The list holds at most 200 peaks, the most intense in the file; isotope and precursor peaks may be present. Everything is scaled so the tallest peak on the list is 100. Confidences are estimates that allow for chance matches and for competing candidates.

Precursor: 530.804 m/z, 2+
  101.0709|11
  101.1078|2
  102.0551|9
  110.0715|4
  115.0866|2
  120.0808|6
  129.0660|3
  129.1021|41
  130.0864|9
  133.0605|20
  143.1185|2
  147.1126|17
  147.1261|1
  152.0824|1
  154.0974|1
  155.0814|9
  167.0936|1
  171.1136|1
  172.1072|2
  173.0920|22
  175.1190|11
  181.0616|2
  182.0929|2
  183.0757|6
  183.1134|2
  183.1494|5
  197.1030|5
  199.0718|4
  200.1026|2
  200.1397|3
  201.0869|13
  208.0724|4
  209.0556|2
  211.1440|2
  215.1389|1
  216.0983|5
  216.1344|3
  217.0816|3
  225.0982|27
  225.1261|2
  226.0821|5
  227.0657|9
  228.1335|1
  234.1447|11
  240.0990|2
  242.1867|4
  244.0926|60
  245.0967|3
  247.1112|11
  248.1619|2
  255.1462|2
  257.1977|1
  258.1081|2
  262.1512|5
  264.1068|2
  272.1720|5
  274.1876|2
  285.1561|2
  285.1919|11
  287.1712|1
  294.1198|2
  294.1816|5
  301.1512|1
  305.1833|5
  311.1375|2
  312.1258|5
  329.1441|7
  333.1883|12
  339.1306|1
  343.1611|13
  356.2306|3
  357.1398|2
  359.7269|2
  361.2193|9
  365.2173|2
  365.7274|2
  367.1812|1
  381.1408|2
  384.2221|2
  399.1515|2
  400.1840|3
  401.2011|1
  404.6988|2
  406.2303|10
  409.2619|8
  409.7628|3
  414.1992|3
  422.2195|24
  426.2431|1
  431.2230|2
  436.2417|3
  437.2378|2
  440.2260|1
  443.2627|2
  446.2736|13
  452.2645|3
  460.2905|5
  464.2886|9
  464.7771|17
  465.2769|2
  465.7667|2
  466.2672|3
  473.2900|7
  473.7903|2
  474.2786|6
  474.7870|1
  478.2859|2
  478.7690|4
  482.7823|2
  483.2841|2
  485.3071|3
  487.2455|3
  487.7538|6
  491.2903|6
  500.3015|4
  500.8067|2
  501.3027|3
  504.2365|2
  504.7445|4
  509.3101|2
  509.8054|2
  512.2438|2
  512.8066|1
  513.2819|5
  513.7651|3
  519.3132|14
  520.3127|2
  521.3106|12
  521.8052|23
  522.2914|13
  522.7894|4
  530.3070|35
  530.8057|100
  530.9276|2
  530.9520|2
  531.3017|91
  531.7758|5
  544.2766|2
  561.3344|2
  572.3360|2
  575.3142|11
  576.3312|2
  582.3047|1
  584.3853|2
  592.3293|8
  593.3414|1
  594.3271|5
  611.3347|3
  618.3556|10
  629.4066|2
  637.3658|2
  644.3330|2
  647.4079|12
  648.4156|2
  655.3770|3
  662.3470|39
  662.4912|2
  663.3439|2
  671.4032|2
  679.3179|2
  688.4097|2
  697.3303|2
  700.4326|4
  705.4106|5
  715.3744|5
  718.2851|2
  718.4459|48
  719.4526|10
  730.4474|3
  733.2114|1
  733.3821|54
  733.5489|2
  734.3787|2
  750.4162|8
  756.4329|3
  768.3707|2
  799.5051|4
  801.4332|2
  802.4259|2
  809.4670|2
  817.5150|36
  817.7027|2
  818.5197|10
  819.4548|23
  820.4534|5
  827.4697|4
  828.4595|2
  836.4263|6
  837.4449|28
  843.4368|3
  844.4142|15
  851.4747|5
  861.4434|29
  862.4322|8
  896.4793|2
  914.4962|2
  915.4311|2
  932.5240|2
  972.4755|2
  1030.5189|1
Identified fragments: y1+ +K at 147.11, y2+ +S at 234.14, y3+ +A at 305.18, y4+ +T at 406.23, y5+ +L at 519.31, y6+ +K at 647.41, y7+ +A at 718.45, y7++ at 359.73, y8+ +V at 817.52, y8++ at 409.26, y9++ +Q at 473.29, b2+ +DQ at 244.09, b3+ +V at 343.16, b4+ +A at 414.20, b6+ +KL at 655.38, b8+ +TA at 827.47, b9+ +S at 914.50, y1-H2O+ at 129.10, y1-NH3+ at 130.09, y2-H2O+ at 216.13, y3-H2O+ at 287.17, y7-H2O+ at 700.43, y8-H2O+ at 799.51, y9-H2O++ at 464.29, y9-NH3++ at 464.78, b2-H2O+ at 226.08, b2-NH3+ at 227.07, b6-H2O+ at 637.37, b9-H2O+ at 896.48, a2+ at 216.10, parent-NH3++ at 522.29, parent++ at 530.81, immonium Q at 101.07, immonium K at 101.11, b2+ isotope at 245.10, y8++ isotope at 409.76, y9-NH3++ isotope at 465.28, y9++ isotope at 473.79, y5+ isotope at 520.31, parent-NH3++ isotope at 522.79, y6+ isotope at 648.42, y7+ isotope at 719.45, y8+ isotope at 818.52
Call: DQVAKLTASK 99%
PTMs: none
Chemical formula: C45H81N13O16
Theoretical neutral mass: 1059.5924 Da
Share of listed intensity explained: 36%
Cleavages seen: 9 of 9
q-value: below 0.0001
Species: Akkermansia muciniphila
Observed mass: 1059.593 Da
Stretches of unproven order: none
Likely also present: AEQASELASR [z=2] - y1+ at 175.12, b2+ at 201.09, y2+ at 262.15, b3+ at 329.14, y3+ at 333.19, b4+ at 400.18, y4+ at 446.27, y5+ at 575.31, y6+ at 662.35, y7+ at 733.38, y8+ at 861.44

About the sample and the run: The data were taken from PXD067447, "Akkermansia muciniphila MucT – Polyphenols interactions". Species sampled: Akkermansia muciniphila ATCC BAA-835. Recorded for this sample: strain: MucT (ATCC BAA-835); material: cells; medium: basal medium; treatment: vehicle control; time: 21 h. The enzyme used for digestion was trypsin. MS/MS on Orbitrap Exploris 480, fragmentation by HCD.